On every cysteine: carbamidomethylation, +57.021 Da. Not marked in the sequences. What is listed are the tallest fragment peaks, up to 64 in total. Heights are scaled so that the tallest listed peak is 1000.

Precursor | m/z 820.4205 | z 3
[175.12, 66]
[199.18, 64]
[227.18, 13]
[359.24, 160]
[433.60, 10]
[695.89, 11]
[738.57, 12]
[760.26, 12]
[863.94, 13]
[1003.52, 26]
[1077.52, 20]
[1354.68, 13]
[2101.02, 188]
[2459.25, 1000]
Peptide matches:
1. IIEQFRSEPQQVRDQMDLAR [high]
Calculated monoisotopic mass: 2458.2387 Da
Precursor mass error: +0.4 ppm
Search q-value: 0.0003
Protein match: HEPN domain-containing protein (NVIE_021510, A0A060HSJ6)
Residues: 11-30
Protein's organism: Nitrososphaera viennensis
Measured neutral mass: 2458.240 Da
Interpreted peaks: 175.12 y1+; 359.24 y3+; 227.18 b2+; 1003.52 b8+; 863.94 b14++; 2101.02 b17+; 199.18 a2+; 2459.25 precursor+

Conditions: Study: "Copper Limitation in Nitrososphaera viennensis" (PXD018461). Source organism: Nitrososphaera viennensis EN76. Conditions of this sample: strain: EN76; material: cells; treatment: copper limitation (TETA chelator); time: 13 days; extract: TRIzol protein extract. Digestion of the proteins employed trypsin. Data were collected on Q Exactive Plus. The peak lists were processed by MaxQuant, which moves fragments of known charge to their 1+ m/z.